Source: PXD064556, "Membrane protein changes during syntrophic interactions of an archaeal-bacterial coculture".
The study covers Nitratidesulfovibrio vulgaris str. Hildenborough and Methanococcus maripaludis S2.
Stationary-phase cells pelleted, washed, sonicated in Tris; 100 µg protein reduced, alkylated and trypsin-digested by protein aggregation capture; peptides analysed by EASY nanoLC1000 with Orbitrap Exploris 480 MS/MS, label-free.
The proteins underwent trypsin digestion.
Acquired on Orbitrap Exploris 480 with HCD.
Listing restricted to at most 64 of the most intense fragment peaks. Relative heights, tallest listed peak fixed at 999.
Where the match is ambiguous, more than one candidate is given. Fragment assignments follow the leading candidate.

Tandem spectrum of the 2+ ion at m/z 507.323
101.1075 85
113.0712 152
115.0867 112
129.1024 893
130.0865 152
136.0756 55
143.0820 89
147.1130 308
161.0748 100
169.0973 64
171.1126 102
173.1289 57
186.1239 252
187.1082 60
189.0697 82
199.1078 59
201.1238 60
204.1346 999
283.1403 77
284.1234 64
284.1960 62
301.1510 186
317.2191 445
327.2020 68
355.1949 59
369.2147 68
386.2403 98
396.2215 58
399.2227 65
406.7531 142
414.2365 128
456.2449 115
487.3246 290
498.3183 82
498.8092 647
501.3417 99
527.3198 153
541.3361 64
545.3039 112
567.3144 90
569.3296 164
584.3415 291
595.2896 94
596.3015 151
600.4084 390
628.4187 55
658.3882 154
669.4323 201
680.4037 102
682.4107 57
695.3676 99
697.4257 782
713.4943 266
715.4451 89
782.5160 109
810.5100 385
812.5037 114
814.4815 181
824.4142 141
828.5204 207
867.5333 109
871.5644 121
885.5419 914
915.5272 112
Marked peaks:
y1 +K: 147.1130
y2 +G: 204.1346
y3 +I: 317.2191
y5 +GI: 487.3246
y6 +L: 600.4084
y7 +I: 713.4943
y8 +D: 828.5204
y9 +G: 885.5419
b2 +KG: 186.1239
b3 +D: 301.1510
b4 +I: 414.2365
b5 +L: 527.3198
b6 +G: 584.3415
b7 +I: 697.4257
b8 +I: 810.5100
b9 +G: 867.5333
y1-H2O: 129.1024
y1-NH3: 130.0865
y2-NH3: 187.1082
b2-NH3: 169.0973
b3-H2O: 283.1403
b3-NH3: 284.1234
b4-H2O: 396.2215
b6-NH3: 567.3144
b7-NH3: 680.4037
a1: 101.1075
a4: 386.2403
a7: 669.4323
a8: 782.5160
parent-H2O++: 498.3183
parent-NH3++: 498.8092
LG internal: 171.1126
ILG internal: 284.1960
GDIL internal: 399.2227
Putative peptide: KGDILGIIGK
Certainty: 99%
Modified residues: none; Molecular formula: C46H84N12O13; Calculated monoisotopic mass: 1012.6281 Da; Backbone bonds with an ion: 9 of 9; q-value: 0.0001; Taxon: Methanococcus maripaludis; Measured neutral mass: 1012.631 Da; Residues whose order the peaks leave open: none